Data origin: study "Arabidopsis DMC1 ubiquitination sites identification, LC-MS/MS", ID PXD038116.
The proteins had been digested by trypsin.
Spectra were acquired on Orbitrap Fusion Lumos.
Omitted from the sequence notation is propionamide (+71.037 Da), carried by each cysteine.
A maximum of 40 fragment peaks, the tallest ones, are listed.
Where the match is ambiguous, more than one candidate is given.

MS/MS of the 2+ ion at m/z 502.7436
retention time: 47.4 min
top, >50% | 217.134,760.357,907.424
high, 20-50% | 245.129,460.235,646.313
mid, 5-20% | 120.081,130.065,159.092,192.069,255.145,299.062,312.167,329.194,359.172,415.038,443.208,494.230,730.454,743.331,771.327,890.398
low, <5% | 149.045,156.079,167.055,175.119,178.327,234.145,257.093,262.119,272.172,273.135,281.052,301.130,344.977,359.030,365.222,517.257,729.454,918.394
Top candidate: PFNWMGPR
Conf.: confident
Modified residues: none | Share of listed intensity explained: 82% | Bond coverage: 7 of 7 | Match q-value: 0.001 | Measured neutral mass: 1003.473 Da | Specificity: one end was not made by the enzyme | Residues the ladder does not order: none
Labelled peaks: imm(F) (120.081), imm(W) (159.092), y1+ (175.119), a2+ (217.134), b2+ (245.129), y2-NH3+ (255.145), internal-FN (262.119), y2+ (272.172), internal-NW-CO (273.135), internal-NW (301.130), y3-NH3+ (312.167), y3+ (329.194), b3+ (359.172), y4-NH3+ (443.208), y4+ (460.235), p-NH3++ (494.230), y5+ (646.313), y6-NH3+ (743.331), y6+ (760.357), y7-NH3+ (890.398), y7+ (907.424)